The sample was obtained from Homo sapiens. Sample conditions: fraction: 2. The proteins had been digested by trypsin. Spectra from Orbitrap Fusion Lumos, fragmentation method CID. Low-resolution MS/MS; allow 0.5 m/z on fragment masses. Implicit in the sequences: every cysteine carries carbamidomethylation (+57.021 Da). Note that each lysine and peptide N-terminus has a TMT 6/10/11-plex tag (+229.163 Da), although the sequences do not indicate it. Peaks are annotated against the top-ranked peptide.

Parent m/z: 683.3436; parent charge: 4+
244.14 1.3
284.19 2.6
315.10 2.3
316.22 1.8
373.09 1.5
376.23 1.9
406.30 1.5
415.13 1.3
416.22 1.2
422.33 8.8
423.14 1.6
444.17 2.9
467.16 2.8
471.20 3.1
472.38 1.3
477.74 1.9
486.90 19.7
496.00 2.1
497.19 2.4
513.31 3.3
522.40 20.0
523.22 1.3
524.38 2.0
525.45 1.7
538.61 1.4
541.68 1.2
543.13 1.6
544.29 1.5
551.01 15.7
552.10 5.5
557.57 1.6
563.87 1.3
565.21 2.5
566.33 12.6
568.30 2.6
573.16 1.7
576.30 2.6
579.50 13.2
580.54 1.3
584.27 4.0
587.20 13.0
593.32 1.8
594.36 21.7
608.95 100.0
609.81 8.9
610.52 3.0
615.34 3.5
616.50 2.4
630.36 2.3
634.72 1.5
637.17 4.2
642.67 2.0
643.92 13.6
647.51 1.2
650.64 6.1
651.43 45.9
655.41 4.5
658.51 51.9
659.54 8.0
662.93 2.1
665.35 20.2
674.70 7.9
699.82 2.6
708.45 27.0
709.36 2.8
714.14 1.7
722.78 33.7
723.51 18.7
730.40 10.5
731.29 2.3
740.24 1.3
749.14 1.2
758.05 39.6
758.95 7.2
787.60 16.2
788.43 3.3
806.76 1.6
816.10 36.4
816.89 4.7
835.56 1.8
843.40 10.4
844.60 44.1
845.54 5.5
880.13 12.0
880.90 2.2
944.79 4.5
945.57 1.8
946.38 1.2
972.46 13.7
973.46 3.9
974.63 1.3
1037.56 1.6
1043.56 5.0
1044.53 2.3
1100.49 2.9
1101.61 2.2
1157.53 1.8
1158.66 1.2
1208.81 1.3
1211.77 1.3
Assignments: 608.95 (y10^2), 658.51 (y11^2), 722.78 (y12^2), 787.60 (y13^2), 816.10 (y14^2), 844.60 (y15^2), 880.13 (y16^2), 615.34 (b4), 843.40 (b6), 422.33 (b6^2), 972.46 (b7), 1043.56 (b8), 522.40 (b8^2), 1100.49 (b9), 551.01 (b9^2), 579.50 (b10^2), 643.92 (b11^2), 708.45 (b12^2), 758.05 (b13^2), 486.90 (b7^2 or y8-H2O^2), 587.20 (y16^3 or a4), 730.40 (b5 or y5-NH3), 973.46 (b7 13C), 1044.53 (b8 13C)
Putative IDs:
  GQEADLEAGGEEVPEAN(deam)GSAGKR [50%]
Measured neutral mass: 2729.345 Da